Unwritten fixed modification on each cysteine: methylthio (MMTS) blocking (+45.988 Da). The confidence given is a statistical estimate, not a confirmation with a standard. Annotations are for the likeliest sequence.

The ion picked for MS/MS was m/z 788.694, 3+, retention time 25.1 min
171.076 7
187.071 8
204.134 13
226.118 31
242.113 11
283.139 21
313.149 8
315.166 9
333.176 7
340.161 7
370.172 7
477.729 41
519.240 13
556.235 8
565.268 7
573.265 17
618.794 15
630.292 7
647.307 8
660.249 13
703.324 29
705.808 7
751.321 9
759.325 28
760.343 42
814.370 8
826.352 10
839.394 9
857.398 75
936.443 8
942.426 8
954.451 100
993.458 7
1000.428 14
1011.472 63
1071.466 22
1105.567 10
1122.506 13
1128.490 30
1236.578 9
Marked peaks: 204.134 -> y2, 333.176 -> y3, 519.240 -> y5, 703.324 -> y7, 760.343 -> y8, 857.398 -> y9, 954.451 -> y10, 477.729 -> y10 2+, 1011.472 -> y11, 1236.578 -> y13, 618.794 -> y13 2+, 647.307 -> y14 2+, 187.071 -> b2, 573.265 -> b6, 759.325 -> b8, 1000.428 -> b11, 1071.466 -> b12, 1128.490 -> b13, 705.808 -> b16 2+, 315.166 -> y3-H2O, 839.394 -> y9-H2O, 936.443 -> y10-H2O, 993.458 -> y11-H2O, 1122.506 -> y12-NH3, 556.235 -> b6-NH3, 226.118 -> int. PQ, 242.113 -> int. PGS, 283.139 -> int. GPQ, 313.149 -> int. PGSA, 340.161 -> int. GPQG, 370.172 -> int. PGSAG
Ranked matches:
  GESGNKGEPGSAGPQGPPGPSGEEGK [very strong, 99%]
Modifications: none
Calculated mass: 2363.0626 Da
Explained intensity: 90%
Bond coverage: 14 of 25
Source protein: Collagen alpha-2(I) chain (COL1A2, P08123)
Protein positions: 355-380
Order not fixed by the main ion series: G1-E2, S3-K6, G7-E8, P9-S11, P14-Q15, P20-S21, G22-E23, G25-K26

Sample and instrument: Source species: Homo sapiens. Experimental condition: material: nuclear extract of leukemia cells; treatment: IgG control pull-down; extract: BRD4 immunopurification, on-bead digest. Digested with trypsin. Instrument used: Q Exactive. Fragmentation used: HCD.